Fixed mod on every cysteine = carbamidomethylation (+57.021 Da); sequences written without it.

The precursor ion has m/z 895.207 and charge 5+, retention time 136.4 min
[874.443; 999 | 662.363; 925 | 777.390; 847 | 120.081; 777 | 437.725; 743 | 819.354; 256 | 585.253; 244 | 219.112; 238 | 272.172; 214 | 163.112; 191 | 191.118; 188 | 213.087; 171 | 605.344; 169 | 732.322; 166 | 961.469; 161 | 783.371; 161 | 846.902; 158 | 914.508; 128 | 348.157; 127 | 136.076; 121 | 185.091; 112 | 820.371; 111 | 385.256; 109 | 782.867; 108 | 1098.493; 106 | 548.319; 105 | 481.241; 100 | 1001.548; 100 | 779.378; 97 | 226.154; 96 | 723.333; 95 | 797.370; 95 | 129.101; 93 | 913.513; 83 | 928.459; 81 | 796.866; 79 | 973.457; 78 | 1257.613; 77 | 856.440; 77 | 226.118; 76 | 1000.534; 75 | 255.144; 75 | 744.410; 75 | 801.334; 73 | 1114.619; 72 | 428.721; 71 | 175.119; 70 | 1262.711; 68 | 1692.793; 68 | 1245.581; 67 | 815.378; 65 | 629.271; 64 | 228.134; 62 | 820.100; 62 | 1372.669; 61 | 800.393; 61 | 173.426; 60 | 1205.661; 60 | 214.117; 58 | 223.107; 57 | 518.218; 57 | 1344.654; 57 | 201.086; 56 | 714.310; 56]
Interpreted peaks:
120.081: immonium F
136.076: immonium Y
175.119: y1
185.091: int. SP
191.118: a2
201.086: int. AE
213.087: int. PD
214.117: int. VN
219.112: b2
226.154: int. PK
228.134: int. NL
255.144: y2-NH3
272.172: y2
348.157: b3
385.256: y3
428.721: y8-H2O++
437.725: y8++
481.241: y9++
548.319: y4
585.253: int. PKDED
605.344: y5
662.363: y6
723.333: b13++
732.322: y19+++
777.390: y7
796.866: b14++
797.370: b14++ 13C
846.902: y15++
874.443: y8
961.469: y9
1692.793: y15
Interpretation: FAESTEISELSHNFVMVNLEDEEEPKDEDFSPDGGYIPR - probable
PTMs: none | Elemental formula: C195H287N47O72S | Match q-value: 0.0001 | Protein: Thioredoxin domain-containing protein 12 (TXNDC12, O95881) | Organism: Homo sapiens

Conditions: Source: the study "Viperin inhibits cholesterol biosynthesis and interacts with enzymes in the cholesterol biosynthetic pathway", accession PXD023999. This one is from Homo sapiens. Experimental condition: strain: HEK293T; material: cells; genotype: 3x-FLAG empty vector; treatment: anti-FLAG pull-down; extract: anti-FLAG immunoprecipitation. Proteolysis: trypsin. MS2 spectra: HCD, acquired on Orbitrap Fusion.